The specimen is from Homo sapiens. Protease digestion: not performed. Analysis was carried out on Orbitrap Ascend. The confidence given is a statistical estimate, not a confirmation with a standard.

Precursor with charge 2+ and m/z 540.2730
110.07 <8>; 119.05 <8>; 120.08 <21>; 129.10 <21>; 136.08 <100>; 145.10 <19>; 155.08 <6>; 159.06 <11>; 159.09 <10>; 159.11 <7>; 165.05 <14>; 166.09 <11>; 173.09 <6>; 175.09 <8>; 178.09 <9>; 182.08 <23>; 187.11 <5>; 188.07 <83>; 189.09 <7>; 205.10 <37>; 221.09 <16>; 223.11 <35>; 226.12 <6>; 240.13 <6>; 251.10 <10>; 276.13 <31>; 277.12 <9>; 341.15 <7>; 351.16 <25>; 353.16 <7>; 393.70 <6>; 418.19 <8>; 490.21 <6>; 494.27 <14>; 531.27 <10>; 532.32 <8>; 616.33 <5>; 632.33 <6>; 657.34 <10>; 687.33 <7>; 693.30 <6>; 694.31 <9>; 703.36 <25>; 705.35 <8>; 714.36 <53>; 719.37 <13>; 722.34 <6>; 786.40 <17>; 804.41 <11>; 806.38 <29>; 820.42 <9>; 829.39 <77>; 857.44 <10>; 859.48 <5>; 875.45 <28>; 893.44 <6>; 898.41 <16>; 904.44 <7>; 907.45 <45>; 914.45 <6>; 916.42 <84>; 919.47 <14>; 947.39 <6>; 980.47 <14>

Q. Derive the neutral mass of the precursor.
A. 1078.531 Da, obtained as 2 × (m/z − 1.00728).

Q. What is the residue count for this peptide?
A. It contains 10 residues.

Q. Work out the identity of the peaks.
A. [(205.10, "y1 +W"), (276.13, "y2 +A"), (719.37, "y6"), (820.42, "y7 +T"), (907.45, "y8 +S"), (173.09, "b2 +AT"), (490.21, "b5 +STE"), (804.41, "b8 +KSV"), (875.45, "b9 +A"), (155.08, "b2-H2O"), (687.33, "b7-H2O"), (786.40, "b8-H2O"), (393.70, "b8-H2O^2"), (857.44, "b9-H2O"), (145.10, "a2"), (531.27, "p-H2O^2"), (159.09, "immonium W")]

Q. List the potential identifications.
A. ATSTEKSVAW
How sure: 99%
Probably co-isolated: YSDGYGRVY (2+, m/z 540.24): y1 182.08, b2 251.10, y4 494.27, y5 657.34, y6 714.36, y7 829.39, b8 898.41, y8 916.42